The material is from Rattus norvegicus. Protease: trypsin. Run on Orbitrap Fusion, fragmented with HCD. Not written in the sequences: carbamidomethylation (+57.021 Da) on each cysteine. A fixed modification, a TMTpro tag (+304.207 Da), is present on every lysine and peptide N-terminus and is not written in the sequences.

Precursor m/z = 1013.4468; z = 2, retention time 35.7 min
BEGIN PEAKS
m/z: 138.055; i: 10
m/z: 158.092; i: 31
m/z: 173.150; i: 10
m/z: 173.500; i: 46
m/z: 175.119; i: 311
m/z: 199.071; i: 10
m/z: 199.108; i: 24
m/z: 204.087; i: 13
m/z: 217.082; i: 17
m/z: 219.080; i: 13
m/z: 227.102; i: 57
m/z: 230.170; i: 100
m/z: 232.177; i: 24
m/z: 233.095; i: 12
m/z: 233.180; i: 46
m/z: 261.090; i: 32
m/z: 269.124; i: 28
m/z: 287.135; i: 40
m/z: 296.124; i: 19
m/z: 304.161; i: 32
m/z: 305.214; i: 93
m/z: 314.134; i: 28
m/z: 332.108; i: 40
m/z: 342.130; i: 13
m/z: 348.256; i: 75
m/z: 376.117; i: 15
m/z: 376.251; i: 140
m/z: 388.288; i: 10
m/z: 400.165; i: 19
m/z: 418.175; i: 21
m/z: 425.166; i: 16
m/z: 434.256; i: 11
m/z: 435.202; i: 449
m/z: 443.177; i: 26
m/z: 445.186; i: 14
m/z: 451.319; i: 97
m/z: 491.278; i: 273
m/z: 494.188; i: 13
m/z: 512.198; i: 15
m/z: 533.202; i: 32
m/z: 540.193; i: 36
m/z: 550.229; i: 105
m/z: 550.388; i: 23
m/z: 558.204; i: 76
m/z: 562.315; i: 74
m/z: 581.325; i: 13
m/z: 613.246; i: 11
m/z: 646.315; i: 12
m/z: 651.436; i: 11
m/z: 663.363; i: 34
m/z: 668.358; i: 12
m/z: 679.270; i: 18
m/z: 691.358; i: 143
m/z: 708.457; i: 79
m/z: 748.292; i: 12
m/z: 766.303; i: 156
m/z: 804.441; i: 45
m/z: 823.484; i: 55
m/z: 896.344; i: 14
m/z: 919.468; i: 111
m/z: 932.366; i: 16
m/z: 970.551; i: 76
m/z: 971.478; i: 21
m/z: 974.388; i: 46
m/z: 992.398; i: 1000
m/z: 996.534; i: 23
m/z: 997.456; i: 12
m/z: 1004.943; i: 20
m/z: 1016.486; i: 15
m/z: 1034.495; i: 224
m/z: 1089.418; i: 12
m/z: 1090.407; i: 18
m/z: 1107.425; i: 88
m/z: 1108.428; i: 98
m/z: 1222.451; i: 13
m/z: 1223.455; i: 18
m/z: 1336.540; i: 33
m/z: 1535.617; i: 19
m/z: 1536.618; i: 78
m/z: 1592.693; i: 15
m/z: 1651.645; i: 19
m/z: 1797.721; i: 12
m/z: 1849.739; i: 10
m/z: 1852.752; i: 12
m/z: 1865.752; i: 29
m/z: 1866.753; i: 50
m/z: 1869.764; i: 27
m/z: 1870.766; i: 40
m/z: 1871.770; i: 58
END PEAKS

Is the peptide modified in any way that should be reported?
No, nothing to report.

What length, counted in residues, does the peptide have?
15 amino acid residues.

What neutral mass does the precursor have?
(m/z − 1.00728) × 2 = 2024.879 Da.

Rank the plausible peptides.
1) ADAELDDPESEDMER 0.99

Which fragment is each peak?
y1-NH3: 158.09
y1: 175.12
ES-H2O internal: 199.07
PE-CO internal: 199.11
ES internal: 217.08
PE internal: 227.10
ME-CO internal: 233.10
ME internal: 261.09
y2-NH3: 287.14
PES-H2O internal: 296.12
y2: 304.16
tag ion: 305.21
PES internal: 314.13
SED internal: 332.11
DPE internal: 342.13
a1: 348.26
EDM internal: 376.12
b1: 376.25
y3-NH3: 418.18
y3: 435.20
PESE internal: 443.18
b2: 491.28
y4-NH3: 533.20
y4: 550.23
PESED internal: 558.20
b3: 562.32
a4: 663.36
y5: 679.27
b4: 691.36
y6-H2O: 748.29
y6: 766.30
b5: 804.44
b6: 919.47
y8-H2O: 974.39
y8: 992.40
b7-H2O: 1016.49
b7: 1034.50
y9-H2O: 1089.42
y9-NH3: 1090.41
y9: 1107.43
y9 isotope: 1108.43
y10: 1222.45
y10 isotope: 1223.46
y13: 1535.62

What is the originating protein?
Voltage-dependent calcium channel subunit alpha-2/delta-2 (Cacna2d2, Q8CFG6), residues 169 to 183.